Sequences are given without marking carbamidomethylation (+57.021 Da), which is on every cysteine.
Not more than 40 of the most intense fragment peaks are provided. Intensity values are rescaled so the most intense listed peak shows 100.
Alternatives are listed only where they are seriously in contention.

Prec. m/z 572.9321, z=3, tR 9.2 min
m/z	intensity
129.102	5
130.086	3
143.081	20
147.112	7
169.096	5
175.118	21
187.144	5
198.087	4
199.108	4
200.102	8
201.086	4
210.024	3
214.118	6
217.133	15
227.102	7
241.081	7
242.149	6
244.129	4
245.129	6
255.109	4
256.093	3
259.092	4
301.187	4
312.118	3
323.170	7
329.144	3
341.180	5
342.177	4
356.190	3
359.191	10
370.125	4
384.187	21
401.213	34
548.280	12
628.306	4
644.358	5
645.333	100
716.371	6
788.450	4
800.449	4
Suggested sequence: AAAQEEEGNTAPFPER
Confidence: very strong
Modifications: none
Formula: C72H109N21O28
Calculated mass: 1715.7751 Da
Share of listed intensity explained: 77%
Bond coverage: 8 of 15
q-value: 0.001
Residues the ladder does not order: E5-T10, P14-E15
Ions assigned: y1 = 175.118, y3 = 401.213, y4 = 548.280, y5 = 645.333, y5²⁺ = 323.170, y6 = 716.371, b2 = 143.081, b3 = 214.118, b4 = 342.177, y3-NH3 = 384.187, y5-NH3 = 628.306, AP internal = 169.096, PE-CO internal = 199.108, AQ internal = 200.102, PF-CO internal = 217.133, PE internal = 227.102, EE-H2O internal = 241.081, PF internal = 245.129, EE internal = 259.092, AQE internal = 329.144

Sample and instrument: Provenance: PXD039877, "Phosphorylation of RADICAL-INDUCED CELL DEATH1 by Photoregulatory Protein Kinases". Species of origin: Arabidopsis thaliana. In vitro kinase assay with GST-RCD1 and GST-PPKs; SDS-PAGE, in-gel trypsin digestion, TiO2 phosphopeptide enrichment. The sample: material: recombinant GST-RCD1 protein; treatment: in vitro kinase assay with GST-PPK1; extract: TiO2 phosphopeptide enrichment. Digestion was done with trypsin. Acquisition: HCD on Q Exactive HF.